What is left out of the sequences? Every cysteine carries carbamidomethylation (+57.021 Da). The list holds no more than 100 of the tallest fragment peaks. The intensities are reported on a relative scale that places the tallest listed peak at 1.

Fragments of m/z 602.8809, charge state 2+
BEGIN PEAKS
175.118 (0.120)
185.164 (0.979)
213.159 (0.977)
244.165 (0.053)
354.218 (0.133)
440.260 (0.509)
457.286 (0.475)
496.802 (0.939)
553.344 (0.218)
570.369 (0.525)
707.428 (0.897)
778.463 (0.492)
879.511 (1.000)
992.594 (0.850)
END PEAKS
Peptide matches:
1. VIITAHLGRPK, 99%
Chemical formula: C55H97N17O13 | Theoretical neutral mass: 1203.7452 Da | Precursor error: +1.7 ppm | Bonds covered: 8 of 10 | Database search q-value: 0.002
Fragment annotation: a2 at 185.164, b2 at 213.159, y2 at 244.165, y6^2 at 354.218, y8^2 at 440.260, y4 at 457.286, y9^2 at 496.802, y10^2 at 553.344, y5 at 570.369, y6 at 707.428, y7 at 778.463, y8 at 879.511, y9 at 992.594

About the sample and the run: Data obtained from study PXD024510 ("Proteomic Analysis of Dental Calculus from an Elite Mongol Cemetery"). Dental calculus demineralised and proteins extracted by SP3 modified for calculus, trypsin digestion; nanoLC on C18 HSS T3 column, Q Exactive or Q Exactive HF, data-dependent top-12 HCD. The sample: organism: Homo sapiens; material: dental calculus (archaeological); extract: SP3 protein extraction, trypsin digest. The protein sample was treated with trypsin for digestion.